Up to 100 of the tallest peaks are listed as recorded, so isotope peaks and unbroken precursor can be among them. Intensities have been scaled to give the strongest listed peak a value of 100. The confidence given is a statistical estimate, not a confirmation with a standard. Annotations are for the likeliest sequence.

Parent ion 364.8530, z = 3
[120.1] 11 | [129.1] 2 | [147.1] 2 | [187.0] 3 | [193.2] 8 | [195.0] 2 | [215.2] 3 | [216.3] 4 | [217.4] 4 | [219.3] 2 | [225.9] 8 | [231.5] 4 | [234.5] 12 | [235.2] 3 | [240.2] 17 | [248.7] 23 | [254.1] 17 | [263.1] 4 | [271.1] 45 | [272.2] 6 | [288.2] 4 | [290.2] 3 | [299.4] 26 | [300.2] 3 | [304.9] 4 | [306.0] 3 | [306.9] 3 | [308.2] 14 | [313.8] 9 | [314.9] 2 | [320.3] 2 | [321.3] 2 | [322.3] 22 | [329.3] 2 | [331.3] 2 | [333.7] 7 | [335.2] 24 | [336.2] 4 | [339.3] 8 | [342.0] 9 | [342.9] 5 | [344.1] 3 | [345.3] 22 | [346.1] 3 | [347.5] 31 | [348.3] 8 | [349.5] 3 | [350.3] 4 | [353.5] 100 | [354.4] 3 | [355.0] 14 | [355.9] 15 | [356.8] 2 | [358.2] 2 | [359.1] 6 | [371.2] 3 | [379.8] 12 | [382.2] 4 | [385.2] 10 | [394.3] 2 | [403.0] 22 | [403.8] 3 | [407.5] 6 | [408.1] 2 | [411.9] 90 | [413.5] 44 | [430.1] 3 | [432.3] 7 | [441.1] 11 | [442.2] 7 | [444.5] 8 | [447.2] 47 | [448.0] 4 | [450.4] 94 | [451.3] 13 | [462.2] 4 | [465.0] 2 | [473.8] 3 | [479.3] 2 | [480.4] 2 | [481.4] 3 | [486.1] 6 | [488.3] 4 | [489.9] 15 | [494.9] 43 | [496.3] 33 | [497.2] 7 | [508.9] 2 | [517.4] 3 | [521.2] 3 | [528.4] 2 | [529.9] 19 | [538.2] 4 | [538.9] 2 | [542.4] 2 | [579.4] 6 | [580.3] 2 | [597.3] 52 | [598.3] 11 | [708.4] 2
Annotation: 147.1 y1; 335.2 y3; 450.4 y4; 225.9 y4(2+); 597.3 y5; 299.4 y5(2+); 411.9 y7(2+); 489.9 y8(2+); 271.1 b2; 496.3 b4; 248.7 b4(2+); 322.3 b5(2+); 379.8 b6(2+); 254.1 b2-NH3; 120.1 immonium F; 451.3 y4+i; 497.2 b4+i; 598.3 y5+i
Assignment: NRPQFDTSK
Estimated probability: 99%
Modifications: none; Calculated monoisotopic mass: 1091.5360 Da; Share of listed intensity explained: 43%; Taxon: Mycobacterium tuberculosis; Precursor neutral mass: 1091.537 Da; Specificity: one end was not made by the enzyme

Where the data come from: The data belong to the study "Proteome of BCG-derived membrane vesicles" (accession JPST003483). The material is from Mycobacterium tuberculosis variant bovis BCG. Protein cleavage by trypsin. Analysis was carried out on LTQ Orbitrap Velos Pro. The fragment scans are low resolution (about ±0.5 m/z).